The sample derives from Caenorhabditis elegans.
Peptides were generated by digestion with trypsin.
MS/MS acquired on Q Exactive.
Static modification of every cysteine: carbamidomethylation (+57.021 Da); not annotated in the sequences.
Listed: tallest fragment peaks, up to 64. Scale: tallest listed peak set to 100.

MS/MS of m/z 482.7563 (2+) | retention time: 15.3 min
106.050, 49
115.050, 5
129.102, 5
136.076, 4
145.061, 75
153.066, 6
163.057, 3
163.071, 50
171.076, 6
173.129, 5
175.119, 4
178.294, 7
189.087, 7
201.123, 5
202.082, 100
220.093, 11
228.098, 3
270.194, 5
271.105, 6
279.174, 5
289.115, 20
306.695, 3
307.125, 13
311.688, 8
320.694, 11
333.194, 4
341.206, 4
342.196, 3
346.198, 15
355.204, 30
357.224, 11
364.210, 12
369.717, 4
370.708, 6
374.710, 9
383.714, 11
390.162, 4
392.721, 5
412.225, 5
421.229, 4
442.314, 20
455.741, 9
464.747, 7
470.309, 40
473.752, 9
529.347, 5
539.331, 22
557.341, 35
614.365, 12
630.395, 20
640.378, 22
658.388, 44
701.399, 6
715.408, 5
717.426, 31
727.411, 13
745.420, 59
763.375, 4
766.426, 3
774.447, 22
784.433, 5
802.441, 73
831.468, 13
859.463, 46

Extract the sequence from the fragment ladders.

The precursor's neutral mass is 963.498 Da, given m/z 482.7563 and charge 2+.

y ladder from the C-terminus, baseline water + proton = 19.018:
y1 106.050: +87.032 = S
y2 163.071: +57.021 = G
y3 220.093: +57.022 = G
y4 307.125: +87.032 = S
Between the last y ion and the whole peptide (MH+): 657.38 = a stretch of undetermined residues

b ions in order from the N-terminus, measured from a proton (1.007):
b2 270.194: +269.187 = possibly L/I + R (order not shown)
b3 357.224: +87.030 = S
b4 470.309: +113.085 = L/I
b5 557.341: +87.032 = S
b6 658.388: +101.047 = T
b7 745.420: +87.032 = S
b8 802.441: +57.021 = G
b9 859.463: +57.022 = G
Delta (MH+ - H2O - last b): 87.03 = S

Reading, N- to C-terminus: [269.187 Da]SLSTSGGS (unresolved stretches are given as masses). I and L are not distinguished.

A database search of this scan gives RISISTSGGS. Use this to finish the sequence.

RI accounts for the 269.187 gap (calc. 269.185).
Total: 963.499 Da calculated, 963.498 Da from the precursor.

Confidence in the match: near certain, 99%
Peak annotations:
  106.050 y1
  115.050 internal GG
  145.061 y2-18
  163.071 y2
  171.076 internal ST-18
  173.129 internal IS-28
  189.087 internal ST
  201.123 internal IS
  202.082 y3-18
  220.093 y3
  270.194 b2
  279.174 b5^2+
  289.115 y4-18
  307.125 y4
  320.694 b6-18^2+
  357.224 b3
  364.210 b7-18^2+
  390.162 y5-18
  392.721 b8-18^2+
  421.229 b9-18^2+
  442.314 a4
  470.309 b4
  473.752 prec-18^2+
  529.347 a5
  539.331 b5-18
  557.341 b5
  630.395 a6
  640.378 b6-18
  658.388 b6
  717.426 a7
  727.411 b7-18
  745.420 b7
  774.447 a8
  784.433 b8-18
  802.441 b8
  831.468 a9
  859.463 b9